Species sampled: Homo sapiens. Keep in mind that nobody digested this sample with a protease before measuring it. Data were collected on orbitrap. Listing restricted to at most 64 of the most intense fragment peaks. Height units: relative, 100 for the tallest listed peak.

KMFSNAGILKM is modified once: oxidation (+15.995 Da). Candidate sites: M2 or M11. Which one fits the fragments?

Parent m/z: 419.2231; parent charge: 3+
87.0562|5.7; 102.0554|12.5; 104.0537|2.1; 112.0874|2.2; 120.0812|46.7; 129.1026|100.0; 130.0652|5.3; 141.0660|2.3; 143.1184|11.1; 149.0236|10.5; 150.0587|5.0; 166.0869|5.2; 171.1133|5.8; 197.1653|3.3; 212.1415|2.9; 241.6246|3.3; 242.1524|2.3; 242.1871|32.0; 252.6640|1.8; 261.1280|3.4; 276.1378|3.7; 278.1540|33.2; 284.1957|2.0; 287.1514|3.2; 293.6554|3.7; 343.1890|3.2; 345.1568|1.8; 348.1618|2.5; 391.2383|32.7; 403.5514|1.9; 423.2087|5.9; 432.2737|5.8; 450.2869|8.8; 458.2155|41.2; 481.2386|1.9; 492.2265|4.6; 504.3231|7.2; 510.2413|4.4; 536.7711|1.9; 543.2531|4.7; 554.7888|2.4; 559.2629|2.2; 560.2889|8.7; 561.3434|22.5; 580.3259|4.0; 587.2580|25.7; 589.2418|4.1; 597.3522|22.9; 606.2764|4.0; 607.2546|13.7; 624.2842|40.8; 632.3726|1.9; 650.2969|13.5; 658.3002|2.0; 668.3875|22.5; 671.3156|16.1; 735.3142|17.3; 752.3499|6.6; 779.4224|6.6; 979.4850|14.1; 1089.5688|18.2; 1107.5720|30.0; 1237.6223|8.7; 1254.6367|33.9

The fragment evidence, y2+ at 278.1540, y3+ at 391.2383 and b5+ at 624.2842, agrees with M2 but not with M11. The modification is assigned to M2: KM[Oxidation]FSNAGILKM.

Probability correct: 0.99
Labelled peaks: 120.0812 (imm F), 624.2842 (b5+), 278.1540 (y2+), 391.2383 (y3+), 561.3434 (y5+), 1089.5688 (b10-NH3+), 735.3142 (b7-NH3+), 607.2546 (b5-NH3+), 504.3231 (y4+), 752.3499 (b7+), 423.2087 (b3+), 87.0562 (imm N), 150.0587 (y1+), 492.2265 (b4-H2O+), 510.2413 (b4+), 606.2764 (b5-H2O+), 276.1378 (b2+), 261.1280 (y2-NH3+), 212.1415 (b2-CH4SO+), 348.1618 (b6++), 242.1524 (internal-AGI), 104.0537 (imm M), 284.1957 (internal-GIL), 632.3726 (y6+), 481.2386 (b9-NH3++), 252.6640 (y4++)